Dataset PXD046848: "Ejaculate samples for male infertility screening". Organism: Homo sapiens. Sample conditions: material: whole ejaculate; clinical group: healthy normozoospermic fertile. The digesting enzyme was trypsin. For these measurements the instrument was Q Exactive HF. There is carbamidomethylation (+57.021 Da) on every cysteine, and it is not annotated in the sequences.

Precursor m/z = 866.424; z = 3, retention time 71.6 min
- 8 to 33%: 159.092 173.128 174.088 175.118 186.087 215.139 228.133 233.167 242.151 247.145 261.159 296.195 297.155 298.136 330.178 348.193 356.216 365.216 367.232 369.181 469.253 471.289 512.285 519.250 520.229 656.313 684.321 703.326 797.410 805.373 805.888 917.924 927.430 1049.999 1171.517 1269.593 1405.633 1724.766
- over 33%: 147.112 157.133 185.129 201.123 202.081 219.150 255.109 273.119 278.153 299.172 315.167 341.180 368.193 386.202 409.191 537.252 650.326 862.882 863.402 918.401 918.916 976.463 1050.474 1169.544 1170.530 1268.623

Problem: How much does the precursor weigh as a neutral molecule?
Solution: Multiplying (m/z − 1.00728) by 3 gives a neutral mass of 2596.250 Da.

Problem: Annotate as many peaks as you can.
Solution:
185.129	b2
157.133	a2
368.193	b4-H2O
1169.544	y9
147.112	y1
918.401	y15-NH3++
278.153	y2
409.191	y3
202.081	int NS
315.167	int NSL
862.882	y14++
255.109	int ANS-H2O
386.202	b4
273.119	int ANS
219.150	int FV-CO
537.252	y4
1268.623	y10
650.326	y5
299.172	b3
201.123	int SL
976.463	y16++
297.155	int NSL-H2O
261.159	int LF
369.181	b4-NH3
797.410	y6
520.229	y4-NH3
805.373	y13++
703.326	y11++
348.193	int SLF
1049.999	y17++
242.151	int LQ
1405.633	y11
1724.766	y14
173.128	int SL-CO
228.133	int VQ
174.088	int NS-CO
186.087	int AN
519.250	y8-H2O++
917.924	y15-H2O++
247.145	int FV
330.178	int SLF-H2O

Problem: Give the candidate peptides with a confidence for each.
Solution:
1. IANSLFVQN(deam)GFHVNEEFLQMMK (0.85)

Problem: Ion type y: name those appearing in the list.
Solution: y1, y2, y3, y4, y5, y6, y9, y10, y11, y13, y14, y16 and y17.

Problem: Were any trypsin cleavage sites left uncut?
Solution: No, none.

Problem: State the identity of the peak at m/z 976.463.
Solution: m/z 976.463 = y16++; the last 16 residues (VQNGFHVNEEFLQMMK), charge 2+.